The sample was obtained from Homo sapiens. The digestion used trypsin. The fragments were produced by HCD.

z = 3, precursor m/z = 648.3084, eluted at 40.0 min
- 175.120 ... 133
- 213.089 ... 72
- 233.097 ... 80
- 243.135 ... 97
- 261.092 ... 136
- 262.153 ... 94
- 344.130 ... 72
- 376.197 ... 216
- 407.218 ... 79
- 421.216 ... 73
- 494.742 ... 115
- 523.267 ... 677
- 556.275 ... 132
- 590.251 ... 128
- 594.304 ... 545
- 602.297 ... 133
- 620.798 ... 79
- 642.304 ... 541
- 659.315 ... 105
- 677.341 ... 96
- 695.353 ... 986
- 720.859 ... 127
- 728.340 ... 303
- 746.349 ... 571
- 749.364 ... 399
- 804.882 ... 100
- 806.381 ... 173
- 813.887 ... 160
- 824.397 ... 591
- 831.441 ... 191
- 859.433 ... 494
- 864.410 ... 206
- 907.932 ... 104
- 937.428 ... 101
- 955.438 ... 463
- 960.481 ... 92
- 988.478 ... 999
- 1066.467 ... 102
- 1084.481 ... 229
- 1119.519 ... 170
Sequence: RQSTEGSLEMETAFNSR (near certain)
Mods: none | Error: +9.4 ppm | Species: Homo sapiens | Measured neutral mass: 1941.903 Da
Fragment ions:
- 175.120 ... 133 y1
- 213.089 ... 72 n/a
- 233.097 ... 80 internal EM-28
- 243.135 ... 97 internal LE
- 261.092 ... 136 internal EM
- 262.153 ... 94 y2
- 344.130 ... 72 n/a
- 376.197 ... 216 y3
- 407.218 ... 79 n/a
- 421.216 ... 73 b8-18^2
- 494.742 ... 115 b9^2
- 523.267 ... 677 y4
- 556.275 ... 132 n/a
- 590.251 ... 128 n/a
- 594.304 ... 545 y5
- 602.297 ... 133 b5
- 620.798 ... 79 n/a
- 642.304 ... 541 precursor-18^3
- 659.315 ... 105 b6
- 677.341 ... 96 y6-18
- 695.353 ... 986 y6
- 720.859 ... 127 n/a
- 728.340 ... 303 b7-18
- 746.349 ... 571 b7
- 749.364 ... 399 n/a
- 804.882 ... 100 n/a
- 806.381 ... 173 y7-18
- 813.887 ... 160 n/a
- 824.397 ... 591 y7
- 831.441 ... 191 a8
- 859.433 ... 494 b8
- 864.410 ... 206 n/a
- 907.932 ... 104 n/a
- 937.428 ... 101 y8-18
- 955.438 ... 463 y8
- 960.481 ... 92 a9
- 988.478 ... 999 b9
- 1066.467 ... 102 y9-18
- 1084.481 ... 229 y9
- 1119.519 ... 170 b10